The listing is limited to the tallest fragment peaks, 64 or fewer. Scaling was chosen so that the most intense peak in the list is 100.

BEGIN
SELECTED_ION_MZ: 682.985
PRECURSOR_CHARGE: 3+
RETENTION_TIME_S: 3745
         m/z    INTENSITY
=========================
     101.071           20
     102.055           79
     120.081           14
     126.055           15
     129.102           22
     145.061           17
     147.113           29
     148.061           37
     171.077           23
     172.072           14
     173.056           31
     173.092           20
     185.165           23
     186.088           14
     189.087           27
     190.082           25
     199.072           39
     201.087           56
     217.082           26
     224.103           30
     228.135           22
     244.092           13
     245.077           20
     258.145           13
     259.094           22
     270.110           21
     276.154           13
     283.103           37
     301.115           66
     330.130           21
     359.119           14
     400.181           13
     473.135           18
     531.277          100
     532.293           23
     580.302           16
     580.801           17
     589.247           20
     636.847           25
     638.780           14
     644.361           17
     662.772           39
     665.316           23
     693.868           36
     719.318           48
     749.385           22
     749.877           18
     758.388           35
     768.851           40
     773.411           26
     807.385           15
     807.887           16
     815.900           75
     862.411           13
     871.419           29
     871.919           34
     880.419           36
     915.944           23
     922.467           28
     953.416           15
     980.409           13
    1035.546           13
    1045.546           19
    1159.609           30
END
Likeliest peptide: ESAEDENLNSK(cam)ELPSAEK
Probability: 0.70
Fragment matches: y5 = 531.277 | a1 = 102.055 | y14^2 = 815.900 | AE internal = 201.087 | b2-H2O = 199.072 | y15^2 = 880.419 | y12^2 = 693.868 | y13^2 = 758.388 | y15-NH3^2 = 871.919 | y10 = 1159.609 | y1 = 147.113 | y15-H2O^2 = 871.419 | a2 = 189.087 | b2 = 217.082 | y7 = 773.411 | y11^2 = 636.847 | y16^2 = 915.944 | NL internal = 228.135 | y1-H2O = 129.102 | y13-H2O^2 = 749.385 | b3-H2O = 270.110 | ED internal = 245.077 | AE-CO internal = 173.092 | y9 = 1045.546 | y13-NH3^2 = 749.877 | y6 = 644.361 | y10^2 13C = 580.801 | y14-NH3^2 13C = 807.887 | y10^2 = 580.302 | y14-NH3^2 = 807.385 | DEN internal = 359.119 | EN internal = 244.092 | y2 = 276.154 | y2-H2O = 258.145

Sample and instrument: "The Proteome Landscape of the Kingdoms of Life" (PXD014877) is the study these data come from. The sample: organism: Gallus gallus; fraction: high-pH fraction 7. Digestion enzyme: trypsin. MS/MS on Q Exactive, fragmentation by HCD.